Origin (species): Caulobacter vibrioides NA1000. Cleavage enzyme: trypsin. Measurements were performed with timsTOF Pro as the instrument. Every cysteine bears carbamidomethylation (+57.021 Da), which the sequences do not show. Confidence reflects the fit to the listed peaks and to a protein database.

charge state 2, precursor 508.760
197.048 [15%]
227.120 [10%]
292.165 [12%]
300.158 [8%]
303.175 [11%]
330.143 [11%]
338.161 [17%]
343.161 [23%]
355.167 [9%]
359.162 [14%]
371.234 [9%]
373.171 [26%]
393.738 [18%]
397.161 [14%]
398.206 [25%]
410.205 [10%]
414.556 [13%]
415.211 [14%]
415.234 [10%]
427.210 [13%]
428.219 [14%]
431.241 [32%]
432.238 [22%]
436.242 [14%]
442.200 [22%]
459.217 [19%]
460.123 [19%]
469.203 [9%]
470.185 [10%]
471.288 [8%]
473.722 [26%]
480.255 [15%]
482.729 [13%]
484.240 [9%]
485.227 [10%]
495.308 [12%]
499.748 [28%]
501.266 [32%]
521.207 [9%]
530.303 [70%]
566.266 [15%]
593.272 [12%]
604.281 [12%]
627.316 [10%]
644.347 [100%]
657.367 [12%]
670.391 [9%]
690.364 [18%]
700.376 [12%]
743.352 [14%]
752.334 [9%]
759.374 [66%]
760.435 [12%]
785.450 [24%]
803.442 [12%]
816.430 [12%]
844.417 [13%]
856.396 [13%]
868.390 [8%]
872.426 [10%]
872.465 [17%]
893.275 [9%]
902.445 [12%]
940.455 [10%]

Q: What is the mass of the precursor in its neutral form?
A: By the relation M = (m/z − 1.00728) × 2, M is 1015.505 Da.

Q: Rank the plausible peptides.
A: GSLDNVQQR (99%)

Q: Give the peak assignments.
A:
  303.175 y2
  431.241 y3
  530.303 y4
  644.347 y5
  759.374 y6
  872.465 y7
  480.255 y8^2
  373.171 b4
  627.316 y5-NH3
  428.219 y7-NH3^2
  355.167 b4-H2O
  469.203 b5-H2O
  470.185 b5-NH3
  499.748 p-H2O^2
  343.161 internal-LDN

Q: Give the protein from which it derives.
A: SpsF-related cytidylyltransferase (CCNA_02946, A0A0H3CBW8), residues 72 to 80.

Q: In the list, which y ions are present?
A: y2, y3, y4, y5, y6, y7 and y8.

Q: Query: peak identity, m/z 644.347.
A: m/z 644.347 is identified as y5, representing the last 5 residues (NVQQR), charge 1+.

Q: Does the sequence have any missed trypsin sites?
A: No.